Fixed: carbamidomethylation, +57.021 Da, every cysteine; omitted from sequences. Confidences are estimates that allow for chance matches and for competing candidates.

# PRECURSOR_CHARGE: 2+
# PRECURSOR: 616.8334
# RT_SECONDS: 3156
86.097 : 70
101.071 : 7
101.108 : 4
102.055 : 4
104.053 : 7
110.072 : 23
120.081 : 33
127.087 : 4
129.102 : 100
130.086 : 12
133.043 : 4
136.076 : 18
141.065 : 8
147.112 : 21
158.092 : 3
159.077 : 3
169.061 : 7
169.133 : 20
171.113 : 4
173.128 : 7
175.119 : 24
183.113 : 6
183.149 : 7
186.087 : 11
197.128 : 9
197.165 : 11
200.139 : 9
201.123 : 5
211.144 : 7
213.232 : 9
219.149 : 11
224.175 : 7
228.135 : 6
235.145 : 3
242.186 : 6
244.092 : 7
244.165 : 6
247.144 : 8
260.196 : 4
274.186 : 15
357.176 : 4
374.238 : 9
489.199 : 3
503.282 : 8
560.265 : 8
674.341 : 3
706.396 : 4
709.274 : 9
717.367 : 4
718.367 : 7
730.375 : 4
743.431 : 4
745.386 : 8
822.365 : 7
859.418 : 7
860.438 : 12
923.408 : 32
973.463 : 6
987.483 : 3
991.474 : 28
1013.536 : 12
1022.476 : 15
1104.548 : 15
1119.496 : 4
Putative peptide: KLMDEIENLK (99%)
Mods: none
Error: +3.3 ppm
Cleavages seen: 7 of 9
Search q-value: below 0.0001
From protein: Endoplasmic reticulum transmembrane protein (DPMN_005092, A0A9D4MSU0)
Organism: Dreissena polymorpha
Measured neutral mass: 1231.652 Da
Matched peaks:
mz,ion
129.10,y1-H2O
86.10,immonium L/I
991.47,y8
147.11,y1
1104.55,y9
860.44,y7
130.09,y1-NH3
374.24,y3
503.28,y4
859.42,b7
104.05,immonium M
224.18,b2-H2O
242.19,b2
973.46,b8
730.38,b6
102.06,immonium E
260.20,y2
357.18,b6-NH3^2+
101.11,a1
489.20,int LMDE

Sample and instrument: The sample analysed here came from Dreissena polymorpha. Proteins run briefly into SDS-PAGE, excised as a single band, trypsin digested; peptides analysed by LC-MS/MS on a Q Exactive HF. The peptides come from proteins digested with trypsin.